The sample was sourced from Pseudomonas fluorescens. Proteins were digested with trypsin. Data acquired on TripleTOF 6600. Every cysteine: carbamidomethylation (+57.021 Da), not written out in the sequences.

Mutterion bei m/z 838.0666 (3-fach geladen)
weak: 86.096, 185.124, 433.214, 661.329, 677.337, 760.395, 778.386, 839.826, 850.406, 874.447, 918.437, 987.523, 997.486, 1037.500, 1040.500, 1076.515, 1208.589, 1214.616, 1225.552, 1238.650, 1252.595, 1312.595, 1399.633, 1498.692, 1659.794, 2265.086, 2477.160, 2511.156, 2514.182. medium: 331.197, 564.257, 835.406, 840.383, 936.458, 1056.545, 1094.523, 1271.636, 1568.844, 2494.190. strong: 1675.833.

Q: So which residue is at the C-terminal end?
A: Arginine, R.

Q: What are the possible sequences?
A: QTQGTITHFVSSMGTTGTIMGNSR (very strong, 99%)

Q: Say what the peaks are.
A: L/I immonium 86.096, y(4) 433.214, y(5) 564.257, y(6) 677.337, y(7) 778.386, y(8) 835.406, b(8)-17 850.406, b(18)^2+ 918.437, y(9) 936.458, y(10) 1037.500, b(20)^2+ 1040.500, y(11)-18 1076.515, y(11) 1094.523, y(12) 1225.552, y(13) 1312.595, y(14) 1399.633, y(15) 1498.692, b(16)-18 1659.794, y(22)-18 2265.086

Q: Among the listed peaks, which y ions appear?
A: y4, y5, y6, y7, y8, y9, y10, y11, y12, y13, y14 and y15.